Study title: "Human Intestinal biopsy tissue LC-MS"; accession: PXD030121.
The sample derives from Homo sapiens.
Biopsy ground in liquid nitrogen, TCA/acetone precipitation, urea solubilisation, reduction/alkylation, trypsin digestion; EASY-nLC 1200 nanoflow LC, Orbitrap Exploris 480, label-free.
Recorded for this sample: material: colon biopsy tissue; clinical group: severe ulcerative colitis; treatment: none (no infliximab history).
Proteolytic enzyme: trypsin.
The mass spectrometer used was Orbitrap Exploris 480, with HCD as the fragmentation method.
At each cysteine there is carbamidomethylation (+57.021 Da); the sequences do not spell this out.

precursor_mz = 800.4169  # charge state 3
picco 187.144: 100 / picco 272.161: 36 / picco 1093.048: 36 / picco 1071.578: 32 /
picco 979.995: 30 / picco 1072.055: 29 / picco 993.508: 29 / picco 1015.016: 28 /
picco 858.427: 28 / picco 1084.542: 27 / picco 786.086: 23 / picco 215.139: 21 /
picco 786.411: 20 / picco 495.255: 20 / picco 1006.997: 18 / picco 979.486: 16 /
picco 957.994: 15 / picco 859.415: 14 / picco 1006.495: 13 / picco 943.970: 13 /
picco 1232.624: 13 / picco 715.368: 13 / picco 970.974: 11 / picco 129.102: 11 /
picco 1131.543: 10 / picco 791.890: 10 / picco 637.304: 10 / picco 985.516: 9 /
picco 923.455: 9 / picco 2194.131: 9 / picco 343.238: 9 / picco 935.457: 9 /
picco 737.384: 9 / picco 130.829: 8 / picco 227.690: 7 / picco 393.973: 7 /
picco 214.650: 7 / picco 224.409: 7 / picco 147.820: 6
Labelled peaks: 495.255 y_4 | 923.455 y_8 | 1131.543 y_10 | 1232.624 y_11 | 737.384 y_13 2+ | 858.427 y_15 2+ | 943.970 y_16 2+ | 979.486 y_17 2+ | 1015.016 y_18 2+ | 1093.048 y_20 2+ | 215.139 b_2 | 272.161 b_3 | 129.102 y_1-H2O | 935.457 y_16-NH3 2+ | 970.974 y_17-NH3 2+ | 1006.495 y_18-NH3 2+ | 1084.542 y_20-NH3 2+ | 187.144 a_2 | 979.995 y_17 2+ isotope | 1006.997 y_18-NH3 2+ isotope
Peptide matches: {"TIGVAAK[+43.0058]NQQITHANNTVSNFK": 0.90}
Calculated mass: 2398.2353 Da | Mass error: -2.7 ppm | From protein: Heat shock protein 105 kDa (HSPH1, Q92598) | Location: 47-68 | Taxon: Homo sapiens | Residues whose order the peaks leave open: T1-I2, N8-Q9, Q10-I11, H13-A14, N15-V18, S19-K22